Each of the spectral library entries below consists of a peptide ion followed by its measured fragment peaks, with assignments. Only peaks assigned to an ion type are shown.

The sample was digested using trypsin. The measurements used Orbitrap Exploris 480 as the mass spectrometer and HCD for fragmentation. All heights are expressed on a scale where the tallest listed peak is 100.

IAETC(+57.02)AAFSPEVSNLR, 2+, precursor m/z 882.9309
(157.133, 11%) a(2); (175.118, 13%) y(1); (185.128, 25%) b(2); (201.086, 9%) internal-AE; (262.083, 8%) internal-TC(+57.02); (302.136, 7%) internal-AET; (303.110, 8%) internal-C(+57.02)AA; (314.168, 15%) b(3)
(333.121, 9%) internal-TC(+57.02)A; (415.214, 13%) b(4); (489.279, 22%) y(4); (588.346, 9%) y(5); (628.278, 7%) b(6)-H2O; (646.275, 7%) b(6); (717.327, 12%) b(7); (814.442, 94%) y(7)
(864.383, 9%) b(8); (901.473, 100%) y(8); (1048.538, 93%) y(9); (1119.577, 69%) y(10); (1190.619, 46%) y(11); (1350.648, 35%) y(12); (1451.678, 19%) y(13)
P(correct): 0.99

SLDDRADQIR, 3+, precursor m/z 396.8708
(112.087, 2%) Imm-R-NH3; (158.092, 2%) y(1)-NH3; (173.128, 100%) a(2); (175.118, 11%) y(1); (201.123, 10%) b(2); (203.067, 2%) internal-DD-CO; (231.062, 1%) internal-DD; (288.203, 3%) y(2)
(379.715, 6%) y(6)^2; (387.160, 1%) internal-DDR; (416.262, 9%) y(3); (437.231, 17%) y(7)^2; (458.200, 2%) internal-DDRA; (486.230, 2%) y(8)-NH3^2; (494.743, 45%) y(8)^2; (531.289, 3%) y(4)
(551.285, 8%) y(9)^2; (602.320, 3%) y(5)
P(correct): 0.99

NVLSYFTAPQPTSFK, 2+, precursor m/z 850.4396
(101.071, 15%) Imm-Q; (120.081, 56%) Imm-F; (129.102, 27%) y(1)-H2O; (136.076, 100%) Imm-Y; (147.113, 36%) y(1); (169.097, 25%) internal-AP; (185.165, 36%) internal-VL-CO; (186.124, 73%) a(2)
(213.160, 31%) internal-VL; (214.118, 73%) b(2); (327.202, 35%) b(3); (396.223, 21%) b(4)-H2O; (579.312, 47%) y(5); (804.424, 68%) y(7); (875.458, 37%) y(8); (976.503, 45%) y(9)
(1123.573, 51%) y(10); (1286.641, 26%) y(11); (1373.669, 51%) y(12); (1486.755, 25%) y(13)
P(correct): 0.99

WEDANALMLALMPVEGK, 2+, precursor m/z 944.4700
(129.102, 9%) y(1)-H2O; (159.091, 36%) Imm-W; (204.133, 15%) y(2); (316.127, 14%) b(2); (333.177, 10%) y(3); (431.153, 14%) b(3); (529.296, 100%) y(5); (599.206, 13%) b(5)-NH3
(660.339, 35%) y(6); (670.242, 13%) b(6)-NH3; (687.272, 13%) b(6); (773.419, 23%) y(7); (783.338, 10%) b(7)-NH3; (800.368, 12%) b(7); (844.458, 41%) y(8); (957.542, 34%) y(9)
(1088.579, 41%) y(10); (1201.667, 29%) y(11); (1272.702, 16%) y(12); (1386.751, 10%) y(13); (1572.824, 11%) y(15)
P(correct): 0.99

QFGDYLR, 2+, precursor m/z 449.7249
(101.071, 17%) a(1); (120.081, 49%) Imm-F; (136.076, 47%) Imm-Y; (175.119, 54%) y(1); (248.139, 14%) a(2); (259.107, 18%) b(2)-NH3; (288.202, 23%) y(2); (440.718, 59%) parent-H2O^2
(566.295, 15%) y(4); (623.314, 100%) y(5); (770.384, 16%) y(6)
P(correct): 0.98

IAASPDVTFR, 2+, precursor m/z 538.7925
(120.081, 30%) Imm-F; (143.081, 8%) internal-AA; (157.133, 63%) a(2); (159.076, 20%) internal-AS; (175.119, 29%) y(1); (185.128, 91%) b(2); (256.165, 22%) b(3); (367.693, 14%) y(6)^2
(522.304, 19%) y(4); (637.329, 9%) y(5); (734.382, 94%) y(6); (821.416, 41%) y(7); (892.451, 100%) y(8); (963.488, 44%) y(9)
P(correct): 0.99